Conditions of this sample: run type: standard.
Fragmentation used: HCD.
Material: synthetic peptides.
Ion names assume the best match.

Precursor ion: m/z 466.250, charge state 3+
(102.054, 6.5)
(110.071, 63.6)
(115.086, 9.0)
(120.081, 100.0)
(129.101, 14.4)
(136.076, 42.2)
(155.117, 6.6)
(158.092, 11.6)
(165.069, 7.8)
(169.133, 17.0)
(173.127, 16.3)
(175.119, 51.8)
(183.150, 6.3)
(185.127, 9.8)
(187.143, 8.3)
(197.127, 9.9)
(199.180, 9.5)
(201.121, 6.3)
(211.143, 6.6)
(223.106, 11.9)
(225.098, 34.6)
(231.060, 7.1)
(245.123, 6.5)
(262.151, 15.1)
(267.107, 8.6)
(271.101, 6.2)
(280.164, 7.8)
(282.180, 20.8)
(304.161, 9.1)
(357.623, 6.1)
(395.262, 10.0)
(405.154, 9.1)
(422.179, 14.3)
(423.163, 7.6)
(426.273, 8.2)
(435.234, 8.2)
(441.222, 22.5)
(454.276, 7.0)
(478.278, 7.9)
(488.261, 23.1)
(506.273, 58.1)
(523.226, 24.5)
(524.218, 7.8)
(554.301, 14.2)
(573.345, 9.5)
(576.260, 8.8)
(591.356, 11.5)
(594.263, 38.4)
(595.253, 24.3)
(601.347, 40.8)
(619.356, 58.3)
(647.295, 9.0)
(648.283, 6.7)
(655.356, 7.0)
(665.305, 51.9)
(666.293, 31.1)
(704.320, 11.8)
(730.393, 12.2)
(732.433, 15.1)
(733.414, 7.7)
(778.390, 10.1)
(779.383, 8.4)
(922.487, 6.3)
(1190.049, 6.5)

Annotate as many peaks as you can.
* 175.119 = y1 +R
* 262.151 = y2 +S
* 422.179 = y3 +C(+57.02)
* 523.226 = y4 +T
* 594.263 = y5 +A
* 665.305 = y6 +A
* 778.390 = y7 +L
* 225.098 = b2 +HS
* 435.234 = b4 +PL
* 506.273 = b5 +A
* 619.356 = b6 +L
* 732.433 = b7 +L
* 158.092 = y1-NH3
* 245.123 = y2-NH3
* 405.154 = y3-NH3
* 576.260 = y5-H2O
* 647.295 = y6-H2O
* 648.283 = y6-NH3
* 488.261 = b5-H2O
* 601.347 = b6-H2O
* 478.278 = a5
* 183.150 = int. PL-CO
* 185.127 = int. LA
* 211.143 = int. PL
* 282.180 = int. PLA
* 395.262 = int. PLAL
* 110.071 = imm H

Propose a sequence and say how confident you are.
HSPLALLAATC(+57.02)SR
Probability correct: 99%

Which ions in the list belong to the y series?
y1, y2, y3, y4, y5, y6 and y7.